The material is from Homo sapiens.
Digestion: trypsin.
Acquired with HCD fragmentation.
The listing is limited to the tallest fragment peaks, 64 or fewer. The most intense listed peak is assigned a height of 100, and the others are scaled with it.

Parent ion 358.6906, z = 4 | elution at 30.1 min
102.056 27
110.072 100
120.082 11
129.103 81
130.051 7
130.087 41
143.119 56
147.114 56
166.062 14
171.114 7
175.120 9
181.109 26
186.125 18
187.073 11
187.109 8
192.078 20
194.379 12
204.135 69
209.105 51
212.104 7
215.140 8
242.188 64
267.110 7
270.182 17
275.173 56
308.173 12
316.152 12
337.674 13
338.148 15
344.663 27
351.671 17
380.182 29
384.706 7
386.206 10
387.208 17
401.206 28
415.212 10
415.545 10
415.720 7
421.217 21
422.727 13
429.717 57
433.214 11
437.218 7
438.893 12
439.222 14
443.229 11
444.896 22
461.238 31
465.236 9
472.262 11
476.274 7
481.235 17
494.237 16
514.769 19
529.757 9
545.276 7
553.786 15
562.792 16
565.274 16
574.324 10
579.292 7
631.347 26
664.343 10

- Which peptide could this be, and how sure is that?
  VAHEINHGIGQ[Deamidated]AGK, high

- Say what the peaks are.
  y1 (147.11) | y2 (204.14) | y3 (275.17) | y5 (461.24) | y6 (574.32) | y7 (631.35) | y8(2+) (384.71) | y11(2+) (562.79) | y12(3+) (421.22) | y13(3+) (444.90) | b2 (171.11) | b3 (308.17) | b4 (437.22) | b6 (664.34) | b7(2+) (401.21) | b8(2+) (429.72) | b10(2+) (514.77) | b11(2+) (579.29) | y1-18 (129.10) | y1-17 (130.09) | y2-18 (186.13) | y2-17 (187.11) | y4-18 (386.21) | y9-17(2+) (433.21) | y11-18(2+) (553.79) | a2 (143.12) | internal AH-28 (181.11) | internal GQ[Deamidated] (187.07) | internal AH (209.11) | internal HE (267.11) | internal AHE (338.15) | internal HEIN (494.24) | Imm-E (102.06) | Imm-H (110.07)

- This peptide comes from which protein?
  Suprabasin (SBSN, Q6UWP8), residues 97 to 110.

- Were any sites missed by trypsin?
  Count: 0.

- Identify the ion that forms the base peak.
  The signal at m/z 110.072 is annotated Imm-H: the immonium ion of histidine.